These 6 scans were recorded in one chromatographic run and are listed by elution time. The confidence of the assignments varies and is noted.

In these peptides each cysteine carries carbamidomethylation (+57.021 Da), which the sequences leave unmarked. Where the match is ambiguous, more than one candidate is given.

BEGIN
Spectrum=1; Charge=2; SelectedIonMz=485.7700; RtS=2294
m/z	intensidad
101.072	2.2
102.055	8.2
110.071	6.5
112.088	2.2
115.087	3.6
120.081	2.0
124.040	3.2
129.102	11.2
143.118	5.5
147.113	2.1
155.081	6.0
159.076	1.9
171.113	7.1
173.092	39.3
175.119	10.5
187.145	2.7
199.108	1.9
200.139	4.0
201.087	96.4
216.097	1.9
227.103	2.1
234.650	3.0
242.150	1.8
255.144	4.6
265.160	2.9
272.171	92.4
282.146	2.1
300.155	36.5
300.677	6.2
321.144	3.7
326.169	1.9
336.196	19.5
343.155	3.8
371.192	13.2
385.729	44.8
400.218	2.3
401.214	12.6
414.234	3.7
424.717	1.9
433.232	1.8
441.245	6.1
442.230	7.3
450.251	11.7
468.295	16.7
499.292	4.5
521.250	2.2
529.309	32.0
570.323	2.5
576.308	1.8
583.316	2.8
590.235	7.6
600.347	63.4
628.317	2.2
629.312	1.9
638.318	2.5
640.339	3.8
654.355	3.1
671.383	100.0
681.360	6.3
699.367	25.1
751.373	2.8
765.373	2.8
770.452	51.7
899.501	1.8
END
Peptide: not identified

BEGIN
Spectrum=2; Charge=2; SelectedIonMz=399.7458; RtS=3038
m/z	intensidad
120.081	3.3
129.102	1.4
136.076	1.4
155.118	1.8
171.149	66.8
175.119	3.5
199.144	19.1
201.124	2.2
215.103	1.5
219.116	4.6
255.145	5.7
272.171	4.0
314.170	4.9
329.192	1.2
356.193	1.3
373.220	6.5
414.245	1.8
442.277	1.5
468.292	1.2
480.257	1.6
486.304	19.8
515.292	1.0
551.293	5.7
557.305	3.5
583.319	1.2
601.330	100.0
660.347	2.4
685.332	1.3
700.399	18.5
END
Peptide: no peptide assigned

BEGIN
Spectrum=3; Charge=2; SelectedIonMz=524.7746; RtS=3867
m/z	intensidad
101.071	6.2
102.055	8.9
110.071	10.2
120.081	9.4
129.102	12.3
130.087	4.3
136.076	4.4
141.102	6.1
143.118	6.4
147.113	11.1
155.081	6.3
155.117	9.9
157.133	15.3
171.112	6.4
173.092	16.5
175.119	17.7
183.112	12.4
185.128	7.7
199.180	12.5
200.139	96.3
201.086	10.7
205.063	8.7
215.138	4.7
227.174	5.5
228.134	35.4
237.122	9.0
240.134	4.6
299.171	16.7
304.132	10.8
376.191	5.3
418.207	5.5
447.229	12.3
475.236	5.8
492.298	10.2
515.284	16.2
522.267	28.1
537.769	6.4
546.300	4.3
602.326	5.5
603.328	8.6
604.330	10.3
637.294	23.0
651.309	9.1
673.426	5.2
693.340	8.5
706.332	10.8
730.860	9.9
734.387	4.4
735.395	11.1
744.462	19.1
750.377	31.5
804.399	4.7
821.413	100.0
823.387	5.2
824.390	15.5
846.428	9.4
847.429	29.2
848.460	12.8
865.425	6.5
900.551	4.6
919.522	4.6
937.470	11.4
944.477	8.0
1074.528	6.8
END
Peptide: no reliable match

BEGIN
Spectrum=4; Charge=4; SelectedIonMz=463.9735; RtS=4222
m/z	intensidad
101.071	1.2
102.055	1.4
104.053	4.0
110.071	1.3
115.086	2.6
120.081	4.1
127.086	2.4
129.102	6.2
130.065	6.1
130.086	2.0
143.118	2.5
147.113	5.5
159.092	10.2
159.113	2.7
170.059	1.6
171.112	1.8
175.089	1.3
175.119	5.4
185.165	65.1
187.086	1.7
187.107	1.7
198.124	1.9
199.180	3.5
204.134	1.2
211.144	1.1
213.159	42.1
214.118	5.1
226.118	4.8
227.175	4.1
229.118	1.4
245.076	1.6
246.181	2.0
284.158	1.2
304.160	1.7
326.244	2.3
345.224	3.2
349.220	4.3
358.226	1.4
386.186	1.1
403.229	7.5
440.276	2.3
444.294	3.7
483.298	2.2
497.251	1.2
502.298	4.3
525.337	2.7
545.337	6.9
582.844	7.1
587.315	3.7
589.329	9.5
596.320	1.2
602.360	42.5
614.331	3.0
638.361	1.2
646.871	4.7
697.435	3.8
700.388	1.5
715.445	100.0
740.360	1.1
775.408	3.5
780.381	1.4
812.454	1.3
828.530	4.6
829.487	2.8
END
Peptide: unassigned
A peptide near this m/z would explain some peaks: VILGTVAVR [z=2] - y1 175.119, b2 213.159, b3 326.244, y3 345.224, y4 444.294, y5 545.337, y6 602.360, y7 715.445, y8 828.530

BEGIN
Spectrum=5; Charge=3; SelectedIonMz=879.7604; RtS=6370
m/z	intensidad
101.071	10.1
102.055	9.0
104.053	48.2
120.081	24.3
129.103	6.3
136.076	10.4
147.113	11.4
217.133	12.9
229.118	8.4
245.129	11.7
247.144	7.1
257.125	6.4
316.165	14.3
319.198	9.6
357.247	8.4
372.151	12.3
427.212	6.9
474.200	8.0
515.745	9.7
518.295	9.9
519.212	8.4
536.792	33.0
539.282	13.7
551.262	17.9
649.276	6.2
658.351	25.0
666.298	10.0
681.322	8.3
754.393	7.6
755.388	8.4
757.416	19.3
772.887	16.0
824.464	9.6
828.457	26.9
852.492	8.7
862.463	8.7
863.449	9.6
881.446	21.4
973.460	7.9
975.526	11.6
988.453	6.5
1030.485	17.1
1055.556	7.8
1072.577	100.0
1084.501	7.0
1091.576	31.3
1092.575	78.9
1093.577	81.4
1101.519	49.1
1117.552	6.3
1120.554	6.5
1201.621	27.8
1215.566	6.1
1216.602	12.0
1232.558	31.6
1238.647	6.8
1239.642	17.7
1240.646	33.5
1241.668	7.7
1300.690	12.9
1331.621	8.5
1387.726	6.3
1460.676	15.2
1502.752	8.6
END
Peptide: none found
A peptide near this m/z would explain some peaks: AGQDFFPLTVNYQEK [z=2] - y1 147.113, b3 257.125, b4 372.151, y5 681.322, y9 1091.576, y10 1238.647

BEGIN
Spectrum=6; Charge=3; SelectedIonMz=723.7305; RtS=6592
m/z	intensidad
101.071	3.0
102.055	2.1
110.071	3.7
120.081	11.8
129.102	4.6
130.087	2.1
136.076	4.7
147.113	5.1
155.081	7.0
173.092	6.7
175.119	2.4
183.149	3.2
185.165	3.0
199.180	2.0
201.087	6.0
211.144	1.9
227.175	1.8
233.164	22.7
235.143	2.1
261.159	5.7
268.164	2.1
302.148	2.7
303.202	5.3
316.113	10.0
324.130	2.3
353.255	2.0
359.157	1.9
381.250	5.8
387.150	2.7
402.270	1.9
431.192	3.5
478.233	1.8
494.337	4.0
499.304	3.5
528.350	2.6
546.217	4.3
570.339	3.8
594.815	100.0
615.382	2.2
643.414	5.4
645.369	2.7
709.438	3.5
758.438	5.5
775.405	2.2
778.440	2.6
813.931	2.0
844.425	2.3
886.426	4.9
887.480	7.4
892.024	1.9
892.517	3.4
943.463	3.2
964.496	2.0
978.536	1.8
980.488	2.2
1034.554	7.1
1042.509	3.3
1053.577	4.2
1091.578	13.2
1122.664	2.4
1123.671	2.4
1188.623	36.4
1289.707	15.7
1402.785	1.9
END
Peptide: unidentified

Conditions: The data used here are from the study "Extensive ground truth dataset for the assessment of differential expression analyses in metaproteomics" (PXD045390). Proteins were proteolysed with trypsin. Acquisition: HCD on Orbitrap Exploris 480.